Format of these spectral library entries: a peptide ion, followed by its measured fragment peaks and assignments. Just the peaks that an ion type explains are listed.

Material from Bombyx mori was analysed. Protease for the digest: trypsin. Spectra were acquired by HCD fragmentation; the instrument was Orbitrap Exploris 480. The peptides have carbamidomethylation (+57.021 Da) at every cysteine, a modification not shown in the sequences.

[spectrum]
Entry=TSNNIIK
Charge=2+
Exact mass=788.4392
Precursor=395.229
#peak_mz	Abundance	assignment
84.081	78	imm K-NH3
86.097	82	imm L/I
87.056	16	imm N
129.103	100	y1-H2O+
130.087	46	y1-NH3+
147.114	71	y1+
161.093	73	a2+
171.078	5	b2-H2O+
189.088	26	b2+
260.199	45	y2+
316.128	9	int(SNN)
342.180	10	int(NNI)
373.282	11	y3+
429.213	7	int(SNNI)
487.330	19	y4+
601.371	13	y5+
671.377	7	y6-NH3+
688.407	20	y6+
How sure: 99%